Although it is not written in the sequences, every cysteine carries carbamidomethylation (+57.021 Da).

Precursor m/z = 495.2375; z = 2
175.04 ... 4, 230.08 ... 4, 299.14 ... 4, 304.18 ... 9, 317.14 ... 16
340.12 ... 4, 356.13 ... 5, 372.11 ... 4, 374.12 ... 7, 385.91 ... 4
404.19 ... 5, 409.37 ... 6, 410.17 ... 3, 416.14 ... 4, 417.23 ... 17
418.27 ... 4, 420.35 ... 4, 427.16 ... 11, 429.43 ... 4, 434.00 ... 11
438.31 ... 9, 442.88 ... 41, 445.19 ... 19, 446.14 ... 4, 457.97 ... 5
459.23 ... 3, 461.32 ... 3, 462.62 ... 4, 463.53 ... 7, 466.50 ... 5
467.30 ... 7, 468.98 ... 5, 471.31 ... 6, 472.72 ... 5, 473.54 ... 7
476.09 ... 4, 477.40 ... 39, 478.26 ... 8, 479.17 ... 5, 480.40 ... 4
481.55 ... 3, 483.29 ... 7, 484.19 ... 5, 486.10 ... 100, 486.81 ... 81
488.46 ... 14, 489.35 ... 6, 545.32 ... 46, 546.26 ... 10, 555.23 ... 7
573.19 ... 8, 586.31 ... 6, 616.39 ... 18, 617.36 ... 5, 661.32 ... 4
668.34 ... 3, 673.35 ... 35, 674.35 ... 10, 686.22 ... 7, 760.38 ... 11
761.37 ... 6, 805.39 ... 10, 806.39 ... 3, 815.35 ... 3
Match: GGDSGAGALER [almost certain]
Modified residues: none
Formula: C38H64N14O17
Calculated monoisotopic mass: 988.4574 Da
Intensity explained: 56%
Cleavages seen: 9 of 10
Observed mass: 988.460 Da
Specificity: one end was not made by the enzyme
Order not shown by the fragments: none
Ions assigned:
175.04 ... 4 y1, 230.08 ... 4 b3, 299.14 ... 4 b4-H2O, 304.18 ... 9 y2, 317.14 ... 16 b4
340.12 ... 4 ?, 356.13 ... 5 b5-H2O, 372.11 ... 4 ?, 374.12 ... 7 b5, 385.91 ... 4 ?
404.19 ... 5 ?, 409.37 ... 6 ?, 410.17 ... 3 ?, 416.14 ... 4 ?, 417.23 ... 17 y3
418.27 ... 4 y3 iso1, 420.35 ... 4 ?, 427.16 ... 11 b6-H2O, 429.43 ... 4 ?, 434.00 ... 11 ?
438.31 ... 9 y9++, 442.88 ... 41 ?, 445.19 ... 19 b6, 446.14 ... 4 b6 iso1, 457.97 ... 5 ?
459.23 ... 3 ?, 461.32 ... 3 ?, 462.62 ... 4 ?, 463.53 ... 7 ?, 466.50 ... 5 ?
467.30 ... 7 ?, 468.98 ... 5 ?, 471.31 ... 6 y4-NH3, 472.72 ... 5 ?, 473.54 ... 7 ?
476.09 ... 4 ?, 477.40 ... 39 ?, 478.26 ... 8 ?, 479.17 ... 5 ?, 480.40 ... 4 ?
481.55 ... 3 ?, 483.29 ... 7 ?, 484.19 ... 5 ?, 486.10 ... 100 precursor-H2O++, 486.81 ... 81 ?
488.46 ... 14 y4, 489.35 ... 6 y4 iso1, 545.32 ... 46 y5, 546.26 ... 10 y5 iso1, 555.23 ... 7 b8-H2O
573.19 ... 8 b8, 586.31 ... 6 ?, 616.39 ... 18 y6, 617.36 ... 5 y6 iso1, 661.32 ... 4 ?
668.34 ... 3 b9-H2O, 673.35 ... 35 y7, 674.35 ... 10 y7 iso1, 686.22 ... 7 b9, 760.38 ... 11 y8
761.37 ... 6 y8 iso1, 805.39 ... 10 ?, 806.39 ... 3 ?, 815.35 ... 3 b10

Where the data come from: The sample: run type: standard; material: synthetic tryptic peptide pool. The peptide ions were fragmented by CID; the mass spectrometer was Orbitrap Fusion ETD. Fragment m/z values are accurate only to about 0.5. Source: synthetic peptides.